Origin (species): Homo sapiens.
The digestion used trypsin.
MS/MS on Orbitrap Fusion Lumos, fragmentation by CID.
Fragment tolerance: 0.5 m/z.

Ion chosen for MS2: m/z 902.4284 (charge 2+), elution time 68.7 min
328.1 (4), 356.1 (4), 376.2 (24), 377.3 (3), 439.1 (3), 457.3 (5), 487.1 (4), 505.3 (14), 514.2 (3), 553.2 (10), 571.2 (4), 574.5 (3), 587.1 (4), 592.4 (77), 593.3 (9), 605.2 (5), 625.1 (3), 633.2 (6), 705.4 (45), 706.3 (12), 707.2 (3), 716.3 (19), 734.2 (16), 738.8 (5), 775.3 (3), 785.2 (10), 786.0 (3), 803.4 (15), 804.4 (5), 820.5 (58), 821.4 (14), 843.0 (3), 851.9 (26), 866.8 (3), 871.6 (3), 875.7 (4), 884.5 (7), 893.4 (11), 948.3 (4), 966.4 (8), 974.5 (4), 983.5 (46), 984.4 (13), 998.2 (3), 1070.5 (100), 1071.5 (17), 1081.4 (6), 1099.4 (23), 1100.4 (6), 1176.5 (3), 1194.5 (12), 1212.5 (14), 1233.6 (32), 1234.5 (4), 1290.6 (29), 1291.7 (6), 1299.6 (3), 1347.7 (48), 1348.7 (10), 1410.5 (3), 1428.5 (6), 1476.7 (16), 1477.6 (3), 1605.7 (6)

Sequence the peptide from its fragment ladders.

Precursor record: m/z 902.4284 | charge 2+ | neutral mass 1802.842 Da.

y ladder as read from the C-terminus, with water plus a proton (19.018) as the base:
y1 376.2: +357.2 = K(+229.16)
y2 505.3: +129.1 = E
y3 592.4: +87.1 = S
y4 705.4: +113.0 = L/I
y5 820.5: +115.1 = D
y6 983.5: +163.0 = Y
y7 1070.5: +87.0 = S
y8 1233.6: +163.1 = Y
y9 1290.6: +57.0 = G
y10 1347.7: +57.1 = G
y11 1476.7: +129.0 = E
y12 1605.7: +129.0 = E
Subtracting the last y ion from MH+: 198.1 = perhaps P + T, or V + V (order unknown)

Starting from a proton (1.007), the b series reads from the N-terminus:
b(n) 328.1: +327.1 = a gap, not read here
b(n) 457.3: +129.2 = E
b(n) 514.2: +56.9 = G
b(n) 571.2: +57.0 = G
b(n) 734.2: +163.0 = Y
b(n) 1099.4: +365.2 = a gap, not read here
b(n) 1212.5: +113.1 = L/I
b(n) 1299.6: +87.1 = S
b(n) 1428.5: +128.9 = E
Between the last b ion and the whole peptide (MH+ - H2O): 357.3 = K(+229.16)

Combined: [gap 198.1]EEGGYSYDLSEK[+229.1629]. These steps give only the mass of each gap. L is written for L/I.

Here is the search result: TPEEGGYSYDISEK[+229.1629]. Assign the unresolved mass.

198.1: TP, 198.100 by calculation
Calculated mass 1802.841 Da; observed 1802.842 Da.

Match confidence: very strong
Peak labels:
y1 376.2
y2 505.3
y3 592.4
y4 705.4
y5 820.5
y6 983.5
y7 1070.5
y8 1233.6
y9 1290.6
y10 1347.7
y11 1476.7
y11^2+ 738.8
y12 1605.7
y13^2+ 851.9
b3 328.1
b4 457.3
b5 514.2
b6 571.2
b7 734.2
b10 1099.4
b11 1212.5
b12 1299.6
b13 1428.5
y3-H2O 574.5
b4-H2O 439.1
b6-H2O 553.2
b7-H2O 716.3
b9-H2O 966.4
b10-H2O 1081.4
b11-H2O 1194.5
b13-H2O 1410.5
precursor-H2O^2+ 893.4
y1 13C 377.3
y3 13C 593.3
y4 13C 706.3
y7 13C 1071.5
b10 13C 1100.4
y8 13C 1234.5
y9 13C 1291.7
y10 13C 1348.7
y11 13C 1477.6